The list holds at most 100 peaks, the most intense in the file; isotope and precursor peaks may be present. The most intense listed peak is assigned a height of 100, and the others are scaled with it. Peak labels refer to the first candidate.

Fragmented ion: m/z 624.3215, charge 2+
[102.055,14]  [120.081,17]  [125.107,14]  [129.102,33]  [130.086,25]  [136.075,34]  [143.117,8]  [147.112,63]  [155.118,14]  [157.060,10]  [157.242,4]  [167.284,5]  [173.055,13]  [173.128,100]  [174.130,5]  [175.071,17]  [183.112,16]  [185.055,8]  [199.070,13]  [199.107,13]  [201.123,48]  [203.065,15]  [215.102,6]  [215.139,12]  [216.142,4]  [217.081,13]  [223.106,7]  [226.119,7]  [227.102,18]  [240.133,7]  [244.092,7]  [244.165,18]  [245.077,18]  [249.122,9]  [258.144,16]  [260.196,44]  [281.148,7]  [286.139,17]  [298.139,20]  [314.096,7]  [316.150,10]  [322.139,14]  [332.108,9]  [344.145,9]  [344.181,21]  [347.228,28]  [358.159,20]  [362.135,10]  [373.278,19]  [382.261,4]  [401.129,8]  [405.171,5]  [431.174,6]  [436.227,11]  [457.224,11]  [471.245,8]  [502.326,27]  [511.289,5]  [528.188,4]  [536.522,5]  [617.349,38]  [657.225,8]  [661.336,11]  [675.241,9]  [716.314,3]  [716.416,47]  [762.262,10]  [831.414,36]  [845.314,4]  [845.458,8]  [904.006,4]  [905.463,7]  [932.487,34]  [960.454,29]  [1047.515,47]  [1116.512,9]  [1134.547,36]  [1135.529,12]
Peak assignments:
- 102.06: immonium E
- 129.10: y1-H2O
- 130.09: y1-NH3
- 147.11: y1
- 173.13: a2
- 174.13: a2 13C
- 175.07: internal-SD-CO
- 183.11: b2-H2O
- 185.06: internal-SD-H2O
- 199.07: internal-SE-H2O
- 201.12: b2
- 203.07: internal-SD
- 215.10: internal-VD
- 217.08: internal-SE
- 245.08: internal-DE
- 260.20: y2
- 298.14: b3-H2O
- 314.10: internal-DSE-H2O
- 316.15: b3
- 332.11: internal-DSE
- 344.15: internal-EVD
- 358.16: internal-DEL
- 373.28: y3
- 431.17: internal-DSEV
- 457.22: internal-VDEL
- 471.25: internal-DELL
- 502.33: y4
- 617.35: y5
- 716.42: y6
- 845.46: y7
- 932.49: y8
- 1047.52: y9
- 1134.55: y10
Peptide: LSDSEVDELLK
Probability correct: 0.99
Modifications: none
Chemical formula: C53H90N12O22
Calculated mass: 1246.6293 Da
Precursor error: -0.7 ppm
Matched intensity: 60%
Protein match: Mlc1 protein (DASC09_010830, A0AAV5QG77)
Order taken from the database: none

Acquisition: The biological material was derived from Saccharomycopsis capsularis. The sample: strain: NRRL Y-17639; genotype: tRNA-Leu(CAG) deletion; material: cells; medium: YPD agar; time: 3 days vegetative growth. The protease used was trypsin. Measured on Q Exactive. Fragment peaks have been charge-reduced to 1+ wherever their charge could be determined.